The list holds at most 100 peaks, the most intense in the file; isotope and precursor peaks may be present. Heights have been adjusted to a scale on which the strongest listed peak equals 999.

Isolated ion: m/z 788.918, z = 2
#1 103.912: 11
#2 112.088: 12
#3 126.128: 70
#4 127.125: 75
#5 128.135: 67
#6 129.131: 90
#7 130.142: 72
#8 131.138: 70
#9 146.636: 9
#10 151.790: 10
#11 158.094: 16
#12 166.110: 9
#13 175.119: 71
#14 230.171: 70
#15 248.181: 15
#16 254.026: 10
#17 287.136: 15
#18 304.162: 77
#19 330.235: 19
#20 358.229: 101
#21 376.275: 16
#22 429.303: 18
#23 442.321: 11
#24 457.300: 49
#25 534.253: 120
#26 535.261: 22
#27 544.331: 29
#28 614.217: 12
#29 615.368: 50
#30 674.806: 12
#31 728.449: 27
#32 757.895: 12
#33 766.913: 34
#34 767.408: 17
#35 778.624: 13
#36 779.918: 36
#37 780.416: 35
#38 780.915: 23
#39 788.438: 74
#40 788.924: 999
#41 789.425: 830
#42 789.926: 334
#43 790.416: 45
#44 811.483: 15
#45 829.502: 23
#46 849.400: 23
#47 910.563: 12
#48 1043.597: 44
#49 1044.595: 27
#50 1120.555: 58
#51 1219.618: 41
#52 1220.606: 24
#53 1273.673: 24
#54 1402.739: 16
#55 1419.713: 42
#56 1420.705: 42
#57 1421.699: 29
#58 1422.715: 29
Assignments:
112.088: Imm-R-NH3
126.128: reporter
127.125: reporter
128.135: reporter
129.131: reporter
130.142: reporter
131.138: reporter
158.094: y(1)-NH3
175.119: y(1)
230.171: whole tag
287.136: y(2)-NH3
304.162: y(2)
330.235: a(1)
358.229: b(1)
429.303: a(2)
457.300: b(2)
534.253: y(4)
535.261: y(4)+i
544.331: b(3)
615.368: b(4)
728.449: b(5)
779.918: precursor-H2O^2
780.416: precursor-H2O^2+i
780.915: precursor-H2O^2+2i
788.924: precursor^2
789.425: precursor^2+i
789.926: precursor^2+2i
811.483: b(6)-H2O
829.502: b(6)
849.400: y(7)
910.563: b(7)-H2O
1043.597: b(8)
1044.595: b(8)+i
1120.555: y(10)
1219.618: y(11)
1273.673: b(10)
1402.739: b(11)
Leading candidate: [+229.1629]-QVSALTVDTEER 0.99
Modified residues: a TMT 6/10/11-plex tag on the N-terminus | Elemental formula: C63[13C]4H114N17[15N]O25 | Protein: Eukaryotic translation initiation factor 4 gamma 3 (Eif4g3, Q80XI3) | Protein's organism: Mus musculus | Observed mass: 1575.821 Da

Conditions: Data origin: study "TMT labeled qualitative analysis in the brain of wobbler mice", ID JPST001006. Species: Mus musculus. Conditions of this sample: material: brain; tmt mix: wobbler and wild type; fraction: 5. The digesting enzyme was trypsin. Note that the instrument was Q Exactive.